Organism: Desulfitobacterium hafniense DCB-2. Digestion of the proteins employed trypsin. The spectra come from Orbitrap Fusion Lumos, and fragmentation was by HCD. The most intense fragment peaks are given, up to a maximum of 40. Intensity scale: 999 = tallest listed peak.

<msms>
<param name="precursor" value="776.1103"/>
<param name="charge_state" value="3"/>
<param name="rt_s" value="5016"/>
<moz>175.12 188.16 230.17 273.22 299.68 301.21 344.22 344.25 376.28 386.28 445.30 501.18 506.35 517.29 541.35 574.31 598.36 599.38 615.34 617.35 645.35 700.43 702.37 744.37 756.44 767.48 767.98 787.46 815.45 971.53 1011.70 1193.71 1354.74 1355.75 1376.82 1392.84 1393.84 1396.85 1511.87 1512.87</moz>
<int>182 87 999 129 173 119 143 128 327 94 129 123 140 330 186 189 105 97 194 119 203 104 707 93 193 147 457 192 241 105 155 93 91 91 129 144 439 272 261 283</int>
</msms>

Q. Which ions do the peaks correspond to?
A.
* 175.12 = y1 +R
* 541.35 = y5
* 1011.70 = y7 +IK(tmt)
* 506.35 = y7++
* 1511.87 = y12
* 756.44 = y12++
* 301.21 = b1 +(tmt)-A
* 517.29 = b3 +TD
* 574.31 = b4 +G
* 645.35 = b5 +A
* 702.37 = b6 +G
* 815.45 = b7 +I
* 273.22 = a1
* 617.35 = a5
* 787.46 = a7
* 501.18 = int PGAC(cam)D
* 230.17 = intact tag
* 1512.87 = y12 M+1

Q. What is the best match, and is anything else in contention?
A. (tmt)-ATDGAGIPGAC(cam)DIK(tmt)PIGVR
Estimated probability: 99%

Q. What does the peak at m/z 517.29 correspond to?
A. mz=517.29; ion=b3; description=the first 3 residues (ATD), charge 1+

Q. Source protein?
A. Hydrogenase (NiFe) small subunit HydA (Dhaf_2743, B8FWF7), residues 156 to 174.

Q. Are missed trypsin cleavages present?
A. Missed cleavages: none.

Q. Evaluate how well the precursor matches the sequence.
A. Expected m/z 776.1033; deviation +9.0 ppm.